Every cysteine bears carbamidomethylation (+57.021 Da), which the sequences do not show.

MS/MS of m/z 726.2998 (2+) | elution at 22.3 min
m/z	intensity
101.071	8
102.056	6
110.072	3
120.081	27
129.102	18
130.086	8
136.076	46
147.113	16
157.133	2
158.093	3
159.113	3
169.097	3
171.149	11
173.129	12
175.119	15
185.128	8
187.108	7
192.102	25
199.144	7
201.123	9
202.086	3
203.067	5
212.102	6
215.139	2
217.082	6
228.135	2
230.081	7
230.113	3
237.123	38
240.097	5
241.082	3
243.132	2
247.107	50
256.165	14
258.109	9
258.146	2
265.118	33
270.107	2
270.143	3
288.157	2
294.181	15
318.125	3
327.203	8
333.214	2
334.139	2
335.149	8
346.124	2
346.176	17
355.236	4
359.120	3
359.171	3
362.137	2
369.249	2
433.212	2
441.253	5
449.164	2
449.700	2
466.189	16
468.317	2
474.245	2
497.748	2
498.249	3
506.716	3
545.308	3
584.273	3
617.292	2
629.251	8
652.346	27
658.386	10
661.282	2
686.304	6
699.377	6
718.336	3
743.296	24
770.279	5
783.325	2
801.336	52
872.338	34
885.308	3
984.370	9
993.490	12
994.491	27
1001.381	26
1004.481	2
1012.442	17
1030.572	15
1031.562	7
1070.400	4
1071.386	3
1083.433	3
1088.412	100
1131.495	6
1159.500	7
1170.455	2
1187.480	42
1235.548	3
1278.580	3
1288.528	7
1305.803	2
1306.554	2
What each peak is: 175.119 is y(1) | 335.149 is y(2) | 466.189 is y(3) | 629.251 is y(4) | 743.296 is y(5) | 872.338 is y(6) | 1001.381 is y(7) | 1088.412 is y(8) | 1187.480 is y(9) | 1288.528 is y(10) | 265.118 is b(2) | 158.093 is y(1)-NH3 | 318.125 is y(2)-NH3 | 449.164 is y(3)-NH3 | 1070.400 is y(8)-H2O | 1071.386 is y(8)-NH3 | 1170.455 is y(9)-NH3 | 247.107 is b(2)-H2O | 346.176 is b(3)-H2O | 433.212 is b(4)-H2O | 237.123 is a(2) | 159.113 is internal-VS-CO | 169.097 is internal-VS-H2O | 173.129 is internal-TV-CO | 187.108 is internal-VS | 201.123 is internal-TV | 217.082 is internal-SE | 270.143 is internal-TVS-H2O | 288.157 is internal-TVS | 346.124 is internal-SEE | 102.056 is immonium E | 136.076 is immonium Y
Proposed peptide: YTVSEENYMCR
Confidence: 0.99
PTMs: only the fixed ones
Calculated monoisotopic mass: 1450.5857 Da
Precursor mass error: -0.5 ppm
Matched intensity: 52%
Protein match: Glucosamine 6-phosphate N-acetyltransferase (GNPNAT1, Q96EK6)
Residues: 170-180
Residues whose order the peaks leave open: none

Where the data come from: This sample is of Homo sapiens origin. The sample: run type: fraction series; strain: Hep3B; material: cells; health: hepatocellular carcinoma; method: Q Exactive, data-dependent LC-MS/MS; fraction: fraction 20. Fragmentation was carried out by HCD.